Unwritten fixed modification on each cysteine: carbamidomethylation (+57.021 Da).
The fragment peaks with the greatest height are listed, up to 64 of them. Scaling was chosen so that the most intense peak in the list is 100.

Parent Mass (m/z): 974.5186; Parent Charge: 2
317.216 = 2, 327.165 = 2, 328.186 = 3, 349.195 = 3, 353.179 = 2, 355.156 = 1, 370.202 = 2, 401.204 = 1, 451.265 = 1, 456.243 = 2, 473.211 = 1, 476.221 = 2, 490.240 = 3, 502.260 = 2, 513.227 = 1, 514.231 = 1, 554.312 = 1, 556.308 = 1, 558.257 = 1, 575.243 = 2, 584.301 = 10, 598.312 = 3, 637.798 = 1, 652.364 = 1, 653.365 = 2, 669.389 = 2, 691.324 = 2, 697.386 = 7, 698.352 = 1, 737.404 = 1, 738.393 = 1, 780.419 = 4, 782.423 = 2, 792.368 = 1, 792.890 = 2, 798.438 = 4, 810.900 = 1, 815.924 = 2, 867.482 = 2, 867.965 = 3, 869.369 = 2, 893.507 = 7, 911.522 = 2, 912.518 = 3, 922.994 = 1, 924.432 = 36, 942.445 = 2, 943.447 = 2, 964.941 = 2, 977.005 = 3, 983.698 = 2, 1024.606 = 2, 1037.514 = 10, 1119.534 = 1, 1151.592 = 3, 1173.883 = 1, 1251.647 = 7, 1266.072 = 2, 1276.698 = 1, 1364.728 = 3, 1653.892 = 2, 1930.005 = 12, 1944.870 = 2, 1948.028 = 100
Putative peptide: VDLQQITIIPHAEWER (confidence 99%)
Mods: none
Calculated monoisotopic mass: 1947.0214 Da
Error: +0.6 ppm
Explained intensity: 69%
Protein match: Cilia- and flagella- associated protein 210 (Cfap210, A0JLY1)
Residues: 36-51
Protein's organism: Mus musculus
Neutral mass: 1947.023 Da
Order not fixed by the main ion series: V1-L3, P10-E13, W14-R16
Identified fragments: 328.186 is b3, 456.243 is b4, 473.211 is y3-NH3, 490.240 is y3, 556.308 is a5, 584.301 is b5, 669.389 is a6, 697.386 is b6, 738.393 is y12-NH3(2+), 780.419 is b7-H2O, 798.438 is b7, 893.507 is b8-H2O, 911.522 is b8, 924.432 is y7, 1024.606 is b9, 1037.514 is y8, 1251.647 is y10, 1364.728 is y11, 1948.028 is parent

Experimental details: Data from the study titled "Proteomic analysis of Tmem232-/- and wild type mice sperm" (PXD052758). This sample is of Mus musculus origin. Recorded for this sample: material: sperm from caudal epididymis; time: 8 weeks old; multiplexed genotypes: Tmem232 knockout and wild type. The proteins underwent trypsin digestion. The measurements were made on timsTOF Pro. These are deconvoluted peaks, so an ion of higher charge, the precursor included, can appear at its 1+ m/z.